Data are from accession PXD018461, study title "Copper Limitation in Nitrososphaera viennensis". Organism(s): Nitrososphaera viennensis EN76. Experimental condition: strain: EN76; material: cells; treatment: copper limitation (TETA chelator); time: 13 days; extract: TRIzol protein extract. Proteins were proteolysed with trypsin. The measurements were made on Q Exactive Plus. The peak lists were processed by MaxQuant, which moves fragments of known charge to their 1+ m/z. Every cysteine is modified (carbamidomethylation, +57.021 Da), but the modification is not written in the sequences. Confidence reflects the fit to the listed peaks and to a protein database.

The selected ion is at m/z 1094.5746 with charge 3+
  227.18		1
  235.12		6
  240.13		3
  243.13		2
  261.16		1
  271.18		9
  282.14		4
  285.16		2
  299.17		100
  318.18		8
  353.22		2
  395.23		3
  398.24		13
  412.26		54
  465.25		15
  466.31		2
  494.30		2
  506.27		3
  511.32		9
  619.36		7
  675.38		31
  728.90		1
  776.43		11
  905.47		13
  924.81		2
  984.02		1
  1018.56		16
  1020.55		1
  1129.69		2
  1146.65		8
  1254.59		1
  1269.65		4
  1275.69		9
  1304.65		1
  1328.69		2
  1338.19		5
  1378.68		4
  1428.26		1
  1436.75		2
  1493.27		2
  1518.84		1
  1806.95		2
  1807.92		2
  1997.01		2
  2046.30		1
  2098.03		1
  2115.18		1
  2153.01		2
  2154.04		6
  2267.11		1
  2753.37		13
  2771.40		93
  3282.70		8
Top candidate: NAIIVPHGTLISQMSSDEIEKIETPIFGNK
P(correct): 90%
Formula: C145H237N37O47S
Calculated mass: 3280.7013 Da
Precursor mass error: +0.2 ppm
Intensity explained: 83%
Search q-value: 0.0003
Protein match: 5-formaminoimidazole-4-carboxamide-1-(Beta)-D-ribofuranosyl 5'-monophosphate ligase (purP1, A0A060HJF9)
Taxon: Nitrososphaera viennensis
Order not shown by the fragments: N1-I3, P6-I19, P25-I26, N29-K30
Marked peaks:
m/z 227.18: internal II
m/z 235.12: internal PH
m/z 243.13: internal EI
m/z 261.16: y2
m/z 271.18: a3
m/z 282.14: b3-NH3
m/z 299.17: b3
m/z 318.18: y3
m/z 395.23: b4-NH3
m/z 412.26: b4
m/z 465.25: y4
m/z 494.30: b5-NH3
m/z 506.27: internal PHGTL
m/z 511.32: b5
m/z 619.36: internal PHGTLI
m/z 675.38: y6
m/z 776.43: y7
m/z 905.47: y8
m/z 1018.56: y9
m/z 1146.65: y10
m/z 1275.69: y11
m/z 2753.37: y25-H2O
m/z 2771.40: y25